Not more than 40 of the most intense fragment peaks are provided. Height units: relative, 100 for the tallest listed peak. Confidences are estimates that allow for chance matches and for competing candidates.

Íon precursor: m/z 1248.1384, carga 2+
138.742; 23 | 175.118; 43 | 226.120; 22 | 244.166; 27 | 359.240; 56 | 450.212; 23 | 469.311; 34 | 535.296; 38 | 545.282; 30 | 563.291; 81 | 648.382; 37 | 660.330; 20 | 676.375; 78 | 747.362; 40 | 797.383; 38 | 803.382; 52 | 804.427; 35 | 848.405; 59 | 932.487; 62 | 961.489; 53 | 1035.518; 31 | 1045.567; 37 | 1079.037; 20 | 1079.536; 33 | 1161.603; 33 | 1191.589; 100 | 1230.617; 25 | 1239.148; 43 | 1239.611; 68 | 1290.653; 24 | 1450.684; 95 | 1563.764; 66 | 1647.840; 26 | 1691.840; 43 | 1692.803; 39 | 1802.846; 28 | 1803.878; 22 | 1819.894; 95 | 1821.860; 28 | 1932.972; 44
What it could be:
1. IPQSHIQQIC(cam)ETVLTSGEDLAR [firm, 99%]
Error: +5.5 ppm
Intensity explained: 81%
Bonds covered: 16 of 21
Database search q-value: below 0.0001
Species: Bos taurus
Order not fixed by the main ion series: P2-Q3, T12-V13, G17-D19, L20-A21
Marked peaks: 175.118 = y1, 359.240 = y3, 660.330 = y6, 747.362 = y7, 848.405 = y8, 961.489 = y9, 1161.603 = y11, 1290.653 = y12, 1450.684 = y13, 1563.764 = y14, 1691.840 = y15, 1819.894 = y16, 1932.972 = y17, 1035.518 = y18(2+), 1079.037 = y19(2+), 1191.589 = y21(2+), 563.291 = b5, 676.375 = b6, 804.427 = b7, 932.487 = b8, 1045.567 = b9, 1647.840 = b14, 1802.846 = y16-NH3, 545.282 = b5-H2O, 535.296 = a5, 648.382 = a6, 1239.611 = precursor-NH3(2+), 226.120 = PQ internal, 450.212 = PQSH internal, 1079.536 = y19(2+) 13C

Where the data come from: The biological material was derived from Bos taurus. The sample: strain: Holstein; material: rumen epithelium. Digestion protease: trypsin. Run on Q Exactive HF, fragmented with HCD.